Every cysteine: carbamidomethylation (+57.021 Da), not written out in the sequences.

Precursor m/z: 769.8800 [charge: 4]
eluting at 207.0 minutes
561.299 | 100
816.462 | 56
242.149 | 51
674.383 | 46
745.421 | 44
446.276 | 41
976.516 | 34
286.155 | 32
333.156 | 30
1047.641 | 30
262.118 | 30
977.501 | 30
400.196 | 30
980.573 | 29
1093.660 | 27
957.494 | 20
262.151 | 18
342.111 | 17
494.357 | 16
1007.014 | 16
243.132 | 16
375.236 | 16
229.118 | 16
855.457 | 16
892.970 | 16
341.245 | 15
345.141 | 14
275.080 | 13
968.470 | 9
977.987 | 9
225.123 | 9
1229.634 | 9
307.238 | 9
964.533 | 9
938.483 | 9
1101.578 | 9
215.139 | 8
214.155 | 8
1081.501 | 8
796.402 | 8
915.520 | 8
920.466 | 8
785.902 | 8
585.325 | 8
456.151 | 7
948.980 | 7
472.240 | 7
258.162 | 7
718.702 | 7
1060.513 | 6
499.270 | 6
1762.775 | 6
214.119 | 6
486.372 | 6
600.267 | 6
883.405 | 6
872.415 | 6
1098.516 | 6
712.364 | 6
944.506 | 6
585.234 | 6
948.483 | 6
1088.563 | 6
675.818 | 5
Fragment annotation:
262.151  y2
375.236  y3
446.276  y4
561.299  y5
674.383  y6
745.421  y7
816.462  y8
915.520  y9
1101.578  y11
1229.634  y12
712.364  y14 2+
785.902  y15 2+
892.970  y17 2+
957.494  y18 2+
1007.014  y19 2+
1088.563  y20 2+
286.155  b2
400.196  b3
499.270  b4
1081.501  b19 2+
948.483  y18-H2O 2+
948.980  y18-NH3 2+
883.405  b8-H2O
258.162  a2
214.119  internal NV
215.139  internal TL
229.118  internal VE
242.149  internal AVA
Candidate: VWNVAEN(+0.98)SYVETLFGHQDAVAALDALSR [95%]
Elemental formula: C137H206N36O45 | Monoisotopic mass: 3075.4938 Da | Explained intensity: 56% | From protein: U3 small nucleolar RNA-interacting protein 2 (RRP9, O43818) | Residues: 267-294 | Precursor neutral mass: 3075.491 Da

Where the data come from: Source organism: Homo sapiens. Conditions of this sample: material: cultured cells; medium: RPMI 1640 with 10% fetal calf serum. The proteins had been digested by trypsin. Fragmentation technique: HCD.